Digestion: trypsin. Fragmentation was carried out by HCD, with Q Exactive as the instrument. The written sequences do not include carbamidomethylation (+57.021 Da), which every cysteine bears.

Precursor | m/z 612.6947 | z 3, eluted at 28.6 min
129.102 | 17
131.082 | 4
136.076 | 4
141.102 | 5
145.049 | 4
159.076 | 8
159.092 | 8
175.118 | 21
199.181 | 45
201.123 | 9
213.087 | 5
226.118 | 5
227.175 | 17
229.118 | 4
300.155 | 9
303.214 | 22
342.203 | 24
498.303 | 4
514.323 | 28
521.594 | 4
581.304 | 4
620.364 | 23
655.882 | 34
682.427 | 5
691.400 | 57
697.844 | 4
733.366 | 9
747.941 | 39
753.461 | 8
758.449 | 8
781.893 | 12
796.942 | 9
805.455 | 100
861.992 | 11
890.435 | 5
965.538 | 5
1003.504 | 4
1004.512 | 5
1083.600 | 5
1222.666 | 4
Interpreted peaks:
ion	m/z
y1 +R	175.118
y2 +K	303.214
y8 2+	514.323
y10 2+ +PD	620.364
y11 2+ +A	655.882
y12 2+ +A	691.400
y13 2+ +L	747.941
y14 2+ +D	805.455
y15 2+ +L	861.992
b2 +LL	227.175
b3 +D	342.203
y14-NH3 2+	796.942
a2	199.181
internal LD-CO	201.123
internal PD	213.087
internal LD	229.118
internal DLA	300.155
Best match: LLDLAAPDIIVRNEKR
Conf.: 0.99
Chemical formula: C81H142N24O24; Share of listed intensity explained: 77%; Bonds covered: 9 of 15; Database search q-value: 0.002; Stretches of unproven order: P7-D8, I9-E14